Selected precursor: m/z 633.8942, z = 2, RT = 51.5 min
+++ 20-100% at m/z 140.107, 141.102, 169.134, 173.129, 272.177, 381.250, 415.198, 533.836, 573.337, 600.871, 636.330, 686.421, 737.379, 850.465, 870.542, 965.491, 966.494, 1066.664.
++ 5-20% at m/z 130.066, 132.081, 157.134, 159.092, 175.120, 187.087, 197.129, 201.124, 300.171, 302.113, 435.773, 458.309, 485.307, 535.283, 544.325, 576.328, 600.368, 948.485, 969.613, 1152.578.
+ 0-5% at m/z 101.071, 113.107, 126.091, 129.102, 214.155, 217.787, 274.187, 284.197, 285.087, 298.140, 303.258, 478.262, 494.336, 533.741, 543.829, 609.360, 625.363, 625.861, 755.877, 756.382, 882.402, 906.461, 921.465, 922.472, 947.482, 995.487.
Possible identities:
1. TVPVK[+56.0262]IDK[+56.0262]VR (0.90)
Mods: propionylation on K5 and propionylation on K8
Molecular formula: C58H103N15O16
Mass error: +2.5 ppm
Source protein: Signal recognition particle subunit SRP68 (SRP68, Q9UHB9)
Residues: 302-311
Taxon: Homo sapiens
Precursor neutral mass: 1265.774 Da
Stretches of unproven order: T1-V2
Matched peaks:
- 173.129: a2
- 175.120: y1
- 201.124: b2
- 274.187: y2
- 381.250: int PVK[+56.0262]
- 435.773: y6++
- 458.309: y3
- 485.307: y7++
- 494.336: int PVK[+56.0262]I
- 533.836: y8++
- 573.337: y4
- 609.360: int PVK[+56.0262]ID
- 686.421: y5
- 870.542: y6
- 969.613: y7
- 1066.664: y8

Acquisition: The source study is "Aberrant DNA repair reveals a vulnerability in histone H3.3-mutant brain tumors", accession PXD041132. Source organism: Homo sapiens. Recorded for this sample: strain: U2OS; material: cells (histone gel bands from total extract). Proteins were cut into peptides with trypsin. Tandem mass spectra were obtained on Q Exactive HF by means of HCD fragmentation.